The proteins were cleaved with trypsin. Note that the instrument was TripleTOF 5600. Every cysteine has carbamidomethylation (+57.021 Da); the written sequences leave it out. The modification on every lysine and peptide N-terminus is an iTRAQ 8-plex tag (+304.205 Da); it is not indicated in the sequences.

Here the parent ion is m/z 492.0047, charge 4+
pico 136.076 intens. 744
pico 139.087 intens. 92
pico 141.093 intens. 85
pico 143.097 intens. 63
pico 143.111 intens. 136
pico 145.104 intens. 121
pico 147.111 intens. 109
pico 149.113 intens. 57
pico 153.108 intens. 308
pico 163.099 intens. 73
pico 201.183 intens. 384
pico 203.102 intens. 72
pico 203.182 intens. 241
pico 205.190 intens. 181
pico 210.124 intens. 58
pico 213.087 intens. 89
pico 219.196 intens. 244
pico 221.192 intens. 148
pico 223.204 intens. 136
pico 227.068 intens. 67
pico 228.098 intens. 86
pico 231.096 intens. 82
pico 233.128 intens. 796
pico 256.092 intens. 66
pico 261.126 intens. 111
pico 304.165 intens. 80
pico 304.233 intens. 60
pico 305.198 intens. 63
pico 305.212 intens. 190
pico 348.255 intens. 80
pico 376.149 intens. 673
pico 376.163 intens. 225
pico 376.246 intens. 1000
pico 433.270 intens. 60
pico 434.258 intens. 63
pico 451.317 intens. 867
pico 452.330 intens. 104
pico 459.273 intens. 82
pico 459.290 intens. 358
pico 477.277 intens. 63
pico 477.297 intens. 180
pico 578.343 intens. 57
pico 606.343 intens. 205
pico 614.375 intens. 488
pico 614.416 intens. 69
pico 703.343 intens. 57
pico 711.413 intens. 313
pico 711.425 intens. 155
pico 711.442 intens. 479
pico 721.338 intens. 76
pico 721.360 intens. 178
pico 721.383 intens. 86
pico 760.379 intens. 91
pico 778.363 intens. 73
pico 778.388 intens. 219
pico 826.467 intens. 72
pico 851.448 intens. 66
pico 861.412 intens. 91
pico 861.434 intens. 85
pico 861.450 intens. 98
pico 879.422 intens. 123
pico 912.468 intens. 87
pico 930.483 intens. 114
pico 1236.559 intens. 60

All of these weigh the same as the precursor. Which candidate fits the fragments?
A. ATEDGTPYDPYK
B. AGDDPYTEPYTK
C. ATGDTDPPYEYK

A; ATEDGTPYDPYK.

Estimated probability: 99%
Fragment ions: 136.076: Y immonium | 203.102: int TE-CO | 213.087: int DP | 231.096: int TE | 305.212: intact tag | 348.255: a1 | 376.149: int PYD | 376.246: b1 | 451.317: y1 | 459.290: b2-H2O | 477.297: b2 | 578.343: a3 | 606.343: b3 | 614.375: y2 | 703.343: b4-H2O | 711.442: y3 | 721.360: b4 | 760.379: b5-H2O | 778.388: b5 | 826.467: y4 | 861.434: b6-H2O | 879.422: b6 | 1236.559: b9-H2O